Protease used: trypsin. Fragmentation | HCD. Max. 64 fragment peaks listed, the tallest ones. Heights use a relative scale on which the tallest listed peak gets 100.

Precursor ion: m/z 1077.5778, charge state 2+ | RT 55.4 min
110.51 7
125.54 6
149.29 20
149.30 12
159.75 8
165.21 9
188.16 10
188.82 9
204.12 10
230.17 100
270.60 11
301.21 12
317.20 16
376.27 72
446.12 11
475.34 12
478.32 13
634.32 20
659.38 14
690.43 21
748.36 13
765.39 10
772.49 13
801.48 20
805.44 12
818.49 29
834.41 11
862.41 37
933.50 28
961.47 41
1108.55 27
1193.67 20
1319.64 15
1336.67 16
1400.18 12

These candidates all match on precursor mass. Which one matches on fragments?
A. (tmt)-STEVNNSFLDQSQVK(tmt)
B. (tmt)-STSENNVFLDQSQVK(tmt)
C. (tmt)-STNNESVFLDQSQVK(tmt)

It's B: (tmt)-STSENNVFLDQSQVK(tmt).

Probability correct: 0.99
What each peak is: 230.17 -> whole tag | 376.27 -> y1 | 961.47 -> b7 | 862.41 -> b6 | 818.49 -> y5 | 933.50 -> y6 | 1108.55 -> b8 | 690.43 -> y4 | 1193.67 -> y8 | 634.32 -> b4 | 317.20 -> b1 | 1336.67 -> b10 | 1319.64 -> b10-NH3 | 748.36 -> b5 | 475.34 -> y2 | 834.41 -> a6